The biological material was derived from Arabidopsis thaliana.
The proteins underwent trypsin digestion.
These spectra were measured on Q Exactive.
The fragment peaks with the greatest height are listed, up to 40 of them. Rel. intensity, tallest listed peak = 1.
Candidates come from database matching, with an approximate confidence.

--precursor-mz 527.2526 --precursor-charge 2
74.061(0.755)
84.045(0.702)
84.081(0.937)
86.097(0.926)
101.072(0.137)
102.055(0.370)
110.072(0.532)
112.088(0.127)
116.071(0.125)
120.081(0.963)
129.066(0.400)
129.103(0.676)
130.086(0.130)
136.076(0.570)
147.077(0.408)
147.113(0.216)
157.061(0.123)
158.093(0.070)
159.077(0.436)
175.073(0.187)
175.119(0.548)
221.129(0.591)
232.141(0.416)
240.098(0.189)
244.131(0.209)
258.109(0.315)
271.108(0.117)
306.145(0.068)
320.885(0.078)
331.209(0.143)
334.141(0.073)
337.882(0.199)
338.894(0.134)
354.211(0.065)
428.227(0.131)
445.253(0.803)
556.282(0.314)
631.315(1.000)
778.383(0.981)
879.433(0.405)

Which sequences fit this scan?
SSTFE(cam)NVGR
Assignment confidence: probable

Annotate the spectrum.
imm T at 74.061; imm R-NH3 at 112.088; imm F at 120.081; a2 at 147.077; b2-H2O at 157.061; y1-NH3 at 158.093; b2 at 175.073; y1 at 175.119; y2 at 232.141; b3-H2O at 258.109; int FE(cam)-CO at 306.145; y3 at 331.209; int FE(cam) at 334.141; y4-NH3 at 428.227; y4 at 445.253; y5 at 631.315; y6 at 778.383; y7 at 879.433

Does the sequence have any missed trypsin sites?
Missed cleavages: none.

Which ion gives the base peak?
Peak m/z 631.315 -> y5: the last 5 residues (ENVGR), charge 1+.